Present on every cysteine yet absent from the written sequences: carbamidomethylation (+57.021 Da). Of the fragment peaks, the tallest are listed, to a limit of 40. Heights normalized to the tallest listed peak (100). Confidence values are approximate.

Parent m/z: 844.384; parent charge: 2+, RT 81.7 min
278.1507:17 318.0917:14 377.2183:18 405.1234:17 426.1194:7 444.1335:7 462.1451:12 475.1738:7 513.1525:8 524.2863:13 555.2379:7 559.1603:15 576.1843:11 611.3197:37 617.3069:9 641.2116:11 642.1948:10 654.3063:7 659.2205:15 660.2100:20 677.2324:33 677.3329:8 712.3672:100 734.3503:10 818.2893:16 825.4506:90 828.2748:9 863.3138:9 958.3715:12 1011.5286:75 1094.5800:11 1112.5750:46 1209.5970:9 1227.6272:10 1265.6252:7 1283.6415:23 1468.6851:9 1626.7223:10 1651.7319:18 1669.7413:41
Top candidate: SDDSGNTWLTSFVMK, near certain
Modified residues: none | Calculated monoisotopic mass: 1686.7559 Da | Explained intensity: 74% | Cleavages seen: 11 of 14
Interpreted peaks: 278.1507 (y2+) | 318.0917 (b3+) | 377.2183 (y3+) | 405.1234 (b4+) | 444.1335 (b5-H2O+) | 462.1451 (b5+) | 524.2863 (y4+) | 559.1603 (b6-NH3+) | 576.1843 (b6+) | 611.3197 (y5+) | 659.2205 (b7-H2O+) | 660.2100 (b7-NH3+) | 677.2324 (b7+) | 712.3672 (y6+) | 734.3503 (y13-H2O++) | 825.4506 (y7+) | 863.3138 (b8+) | 1011.5286 (y8+) | 1112.5750 (y9+) | 1209.5970 (y10-NH3+) | 1265.6252 (y11-H2O+) | 1283.6415 (y11+)

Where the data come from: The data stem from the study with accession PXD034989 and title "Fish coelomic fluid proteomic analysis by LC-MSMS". Proteolytic enzyme: trypsin. For these measurements the instrument was timsTOF Pro.